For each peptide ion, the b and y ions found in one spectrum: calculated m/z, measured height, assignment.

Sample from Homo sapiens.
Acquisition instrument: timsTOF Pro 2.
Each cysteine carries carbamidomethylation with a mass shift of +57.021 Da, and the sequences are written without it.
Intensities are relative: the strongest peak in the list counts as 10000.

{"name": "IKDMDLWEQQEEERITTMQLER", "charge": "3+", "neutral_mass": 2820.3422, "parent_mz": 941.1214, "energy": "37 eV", "masses": [357.213, 603.281, 638.838, 703.359, 972.462, 1053.500, 1110.042, 1167.555, 1290.589, 1545.689], "heights": [3667, 5000, 7998, 5000, 1666, 1666, 10000, 8501, 3833, 4333], "annotation": ["b3", "b5", "y10++", "y11++", "b15++", "y16++", "y17++", "y18++", "y20++", "b12"]}

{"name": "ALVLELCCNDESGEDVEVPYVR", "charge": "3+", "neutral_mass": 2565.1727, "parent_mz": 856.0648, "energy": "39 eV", "masses": [284.197, 397.281, 437.251, 526.324, 534.303, 633.372, 639.408, 762.414, 799.438, 861.483, 959.469, 976.510, 1020.935, 1162.574, 1188.539, 1249.606, 1317.581, 1378.649, 1404.613], "heights": [1235, 1152, 905, 3457, 10000, 2098, 411, 2551, 1852, 411, 1482, 1893, 1934, 1235, 1605, 1357, 453, 1564, 1235], "annotation": ["b3", "b4", "y3", "b5", "y4", "y5", "b6", "y6", "b7", "y7", "b8", "y8", "y17++", "y10", "b10", "y11", "b11", "y12", "b12"]}

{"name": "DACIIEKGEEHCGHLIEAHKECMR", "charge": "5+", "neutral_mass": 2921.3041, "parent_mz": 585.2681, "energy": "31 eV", "masses": [347.102, 430.697, 444.218, 460.186, 466.190, 466.215, 573.270, 587.279, 595.233, 643.821, 702.313, 723.328, 740.861, 820.876, 860.387, 889.406, 931.424, 1018.448, 1046.959, 1060.466, 1173.550, 1286.634, 1480.715], "heights": [4106, 10000, 5264, 1158, 4106, 4526, 3157, 5474, 2316, 6104, 2527, 6948, 6528, 7261, 6421, 4106, 7998, 7368, 7368, 1053, 4211, 1473, 2632], "annotation": ["b3", "y6++", "b8++", "b4", "y3", "y7++", "b5", "y9++", "y4", "y10++", "b6", "y5", "y12++", "y13++", "y6", "y14++", "y7", "y16++", "y17++", "y8", "y9", "y10", "y12"]}

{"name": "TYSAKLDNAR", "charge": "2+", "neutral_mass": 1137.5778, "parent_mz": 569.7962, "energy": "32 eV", "masses": [265.118, 360.199, 475.226, 588.310, 716.405, 787.442, 874.474], "heights": [5098, 5962, 4424, 10000, 961, 4807, 1154], "annotation": ["b2", "y3", "y4", "y5", "y6", "y7", "y8"]}

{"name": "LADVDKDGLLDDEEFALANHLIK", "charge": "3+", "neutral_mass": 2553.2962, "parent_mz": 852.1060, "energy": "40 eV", "masses": [260.197, 300.155, 373.281, 399.224, 404.756, 440.274, 510.340, 513.808, 514.251, 578.298, 578.330, 624.383, 635.812, 642.346, 642.851, 695.420, 700.333, 700.364, 757.373, 764.854, 808.504, 814.394, 814.420, 838.388, 873.907, 879.541, 899.473, 927.478, 956.986, 1021.034, 1026.609, 1040.562, 1078.547, 1091.519, 1128.081, 1155.589, 1155.652, 1185.595, 1204.603, 1221.113, 1270.616, 1284.695, 1399.659, 1399.722, 1514.749, 1528.701], "heights": [4036, 3140, 3364, 942, 3140, 5469, 3586, 5469, 1884, 628, 448, 2512, 2781, 3767, 2332, 10000, 2018, 1929, 1929, 6816, 4978, 493, 448, 1121, 1121, 4304, 942, 2108, 1211, 2197, 5962, 2332, 2242, 2690, 2152, 448, 2734, 1076, 3184, 2018, 1121, 2377, 2332, 448, 1166, 1838], "annotation": ["y2", "b3", "y3", "b4", "y7++", "y8++", "y4", "y9++", "b5", "b11++", "y10++", "y5", "b12++", "b6", "y11++", "y6", "b13++", "y12++", "b7", "b14++", "y7", "b8", "y14++", "b15++", "b16++", "y8", "y16++", "b9", "y17++", "y18++", "y9", "b10", "y19++", "b20++", "y20++", "b11", "y10", "y21++", "b22++", "y22++", "b12", "y11", "b13", "y12", "y13", "b14"]}

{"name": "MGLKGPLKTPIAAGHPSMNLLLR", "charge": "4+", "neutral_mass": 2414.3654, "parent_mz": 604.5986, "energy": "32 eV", "masses": [302.153, 401.287, 430.248, 463.778, 472.273, 487.270, 514.371, 540.803, 569.313, 584.323, 604.365, 604.832, 628.414, 639.884, 640.351, 696.893, 697.407, 736.924, 745.419, 759.455, 795.943, 825.502, 846.487, 926.549, 943.539, 1080.598, 1137.620, 1208.657, 1279.694], "heights": [5918, 3333, 3999, 2749, 6499, 5415, 917, 917, 1833, 2749, 1083, 3667, 1833, 1917, 3501, 2084, 2333, 1833, 3333, 4834, 6748, 1833, 2250, 2500, 10000, 1917, 1833, 833, 5498], "annotation": ["b3", "y3", "b4", "b9++", "y8++", "b5", "y4", "y9++", "y10++", "b6", "b12++", "y11++", "y5", "b13++", "y12++", "y13++", "b7", "b15++", "y14++", "y6", "y15++", "b8", "y7", "b9", "y8", "y9", "y10", "y11", "y12"]}

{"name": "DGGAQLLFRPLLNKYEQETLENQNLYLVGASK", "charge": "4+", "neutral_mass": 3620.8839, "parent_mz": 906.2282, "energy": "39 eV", "masses": [301.114, 305.182, 362.203, 369.213, 429.173, 461.272, 542.257, 546.806, 574.356, 737.419, 850.503, 964.546, 1087.566, 1144.108, 1206.648, 1208.629], "heights": [10000, 10000, 7358, 6040, 2264, 6416, 4529, 2452, 4717, 9434, 4341, 1887, 4717, 7168, 2075, 8301], "annotation": ["b4", "y3", "y4", "y7++", "b5", "y5", "b6", "y10++", "y6", "y7", "y8", "y9", "b19++", "b20++", "y11", "b21++"]}

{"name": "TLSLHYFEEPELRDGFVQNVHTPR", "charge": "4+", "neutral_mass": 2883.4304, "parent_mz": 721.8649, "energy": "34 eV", "masses": [272.172, 302.171, 373.219, 426.228, 475.762, 510.278, 552.314, 609.347, 635.320, 715.377, 723.390, 769.913, 834.434, 882.961, 950.517, 967.968, 1012.003, 1017.502, 1081.531, 1085.537, 1120.531, 1138.553, 1167.069], "heights": [1641, 2578, 781, 3516, 4219, 10000, 3672, 859, 2812, 859, 6016, 5000, 5859, 8594, 859, 3906, 2891, 4609, 3125, 5156, 1953, 1797, 859], "annotation": ["y2", "b3", "y3", "y7++", "y8++", "y4", "b5", "y5", "y11++", "b6", "y6", "y13++", "y14++", "y15++", "y8", "b16++", "y17++", "b17++", "b18++", "y18++", "b9", "b19++", "y19++"]}

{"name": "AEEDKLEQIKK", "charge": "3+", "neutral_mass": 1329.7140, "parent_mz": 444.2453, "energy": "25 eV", "masses": [275.208, 330.130, 388.292, 443.790, 501.303, 516.350, 565.824, 573.251, 630.346, 645.393, 758.477, 886.572, 1001.599, 1056.521], "heights": [1383, 4575, 5000, 9043, 2766, 10000, 5640, 7021, 9360, 5747, 5425, 3298, 2766, 3831], "annotation": ["y2", "b3", "y3", "y7++", "y8++", "y4", "y9++", "b5", "y10++", "y5", "y6", "y7", "y8", "b9"]}

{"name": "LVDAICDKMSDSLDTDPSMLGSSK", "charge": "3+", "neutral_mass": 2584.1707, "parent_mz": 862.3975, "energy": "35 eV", "masses": [328.187, 399.224, 403.707, 512.308, 569.258, 622.323, 669.316, 709.355, 724.842, 782.355, 806.408, 832.879, 835.866, 890.392, 921.435, 957.427, 1022.482, 1133.533, 1137.509, 1187.016, 1236.551, 1248.560, 1335.592, 1337.625], "heights": [2739, 8452, 5479, 3691, 5117, 1548, 10000, 1310, 6665, 4404, 8213, 1310, 6904, 3928, 6431, 3215, 1190, 2620, 2739, 1428, 1310, 1190, 1786, 1310], "annotation": ["b3", "b4", "y8++", "b5", "y11++", "y6", "y13++", "y7", "b13++", "b14++", "y8", "b15++", "y16++", "b16++", "y9", "y18++", "y10", "b10", "y11", "y22++", "y23++", "b11", "b12", "y13"]}

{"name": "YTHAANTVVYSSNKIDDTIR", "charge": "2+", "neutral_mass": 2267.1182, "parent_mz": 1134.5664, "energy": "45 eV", "masses": [389.251, 473.214, 860.484, 957.479, 1207.574, 1509.791], "heights": [2075, 8682, 10000, 5474, 3962, 4529], "annotation": ["y3", "b4", "y7", "b9", "b11", "y13"]}